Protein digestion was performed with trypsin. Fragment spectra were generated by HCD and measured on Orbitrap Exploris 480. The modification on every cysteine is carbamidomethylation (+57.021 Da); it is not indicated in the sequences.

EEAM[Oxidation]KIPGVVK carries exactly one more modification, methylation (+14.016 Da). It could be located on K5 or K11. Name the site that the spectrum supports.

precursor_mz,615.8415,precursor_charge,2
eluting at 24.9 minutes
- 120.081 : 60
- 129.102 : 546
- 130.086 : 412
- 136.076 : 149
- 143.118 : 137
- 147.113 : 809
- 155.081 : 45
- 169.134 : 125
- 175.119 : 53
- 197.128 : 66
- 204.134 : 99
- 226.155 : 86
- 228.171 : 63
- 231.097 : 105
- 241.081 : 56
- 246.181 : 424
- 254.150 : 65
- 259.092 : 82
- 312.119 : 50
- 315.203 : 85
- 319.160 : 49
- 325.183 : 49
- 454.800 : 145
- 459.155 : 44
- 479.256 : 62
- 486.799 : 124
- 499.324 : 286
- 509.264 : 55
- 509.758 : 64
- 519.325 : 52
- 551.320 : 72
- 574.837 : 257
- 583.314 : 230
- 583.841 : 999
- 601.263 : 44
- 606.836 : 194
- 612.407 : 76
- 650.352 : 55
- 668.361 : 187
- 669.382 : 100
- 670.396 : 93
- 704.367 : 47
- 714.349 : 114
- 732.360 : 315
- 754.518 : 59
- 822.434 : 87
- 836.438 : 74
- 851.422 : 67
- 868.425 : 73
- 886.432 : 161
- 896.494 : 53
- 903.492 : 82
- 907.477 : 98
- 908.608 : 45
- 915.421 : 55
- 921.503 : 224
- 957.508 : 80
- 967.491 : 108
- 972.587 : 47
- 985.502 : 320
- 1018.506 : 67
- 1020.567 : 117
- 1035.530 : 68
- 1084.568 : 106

The position is K5, as in EEAM[Oxidation]K[Methyl]IPGVVK. There is a fit between y1 at 147.113, y2 at 246.181 and b9 at 985.502 and K5, and none between y1 at 147.113, y2 at 246.181 and b9 at 985.502 and K11.

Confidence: high, 90%
Labelled peaks: 147.113 y1; 246.181 y2; 499.324 y5; 612.407 y6; 754.518 y7; 972.587 y9; 486.799 y9 2+; 551.320 y10 2+; 259.092 b2; 732.360 b6; 886.432 b8; 985.502 b9; 1084.568 b10; 129.102 y1-H2O; 130.086 y1-NH3; 228.171 y2-H2O; 454.800 y9-CH4SO 2+; 241.081 b2-H2O; 312.119 b3-H2O; 459.155 b4-H2O; 601.263 b5-H2O; 668.361 b6-CH4SO; 714.349 b6-H2O; 822.434 b8-CH4SO; 868.425 b8-H2O; 921.503 b9-CH4SO; 967.491 b9-H2O; 1020.567 b10-CH4SO; 231.097 a2; 704.367 a6; 957.508 a9; 583.841 prec-CH4SO 2+; 606.836 prec-H2O 2+; 155.081 internal PG; 254.150 internal PGV